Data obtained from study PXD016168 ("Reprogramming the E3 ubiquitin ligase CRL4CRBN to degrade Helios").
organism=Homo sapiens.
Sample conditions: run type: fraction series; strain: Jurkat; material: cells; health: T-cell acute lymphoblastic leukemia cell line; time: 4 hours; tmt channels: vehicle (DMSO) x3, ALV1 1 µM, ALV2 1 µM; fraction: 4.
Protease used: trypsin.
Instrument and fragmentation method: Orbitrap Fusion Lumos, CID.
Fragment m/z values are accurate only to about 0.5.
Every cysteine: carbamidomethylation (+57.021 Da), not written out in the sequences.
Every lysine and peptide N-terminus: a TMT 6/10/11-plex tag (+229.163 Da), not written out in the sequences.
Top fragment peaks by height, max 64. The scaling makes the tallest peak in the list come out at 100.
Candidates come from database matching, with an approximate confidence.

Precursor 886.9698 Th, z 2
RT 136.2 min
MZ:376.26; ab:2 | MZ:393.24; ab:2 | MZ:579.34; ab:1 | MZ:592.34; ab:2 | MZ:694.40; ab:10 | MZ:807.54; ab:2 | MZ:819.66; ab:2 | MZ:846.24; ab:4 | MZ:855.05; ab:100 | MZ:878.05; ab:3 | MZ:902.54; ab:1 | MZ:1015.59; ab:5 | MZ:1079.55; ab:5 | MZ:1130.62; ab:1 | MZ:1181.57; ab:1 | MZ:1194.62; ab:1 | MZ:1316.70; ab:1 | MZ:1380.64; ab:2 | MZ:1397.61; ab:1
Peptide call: YWDLM[Oxidation]NLSEK
Confidence: 0.99
Mods: oxidation on M5
Formula: C75[13C]8H127N15[15N]2O23S
Calculated monoisotopic mass: 1771.9221 Da
Intensity explained: 20%
Taxon: Homo sapiens
Interpreted peaks: 376.26 (y(1)); 393.24 (b(1)); 579.34 (b(2)); 592.34 (y(3)); 694.40 (b(3)); 819.66 (y(5)); 878.05 (parent-H2O++); 1079.55 (y(7)); 1181.57 (b(7)); 1194.62 (y(8)); 1397.61 (b(9))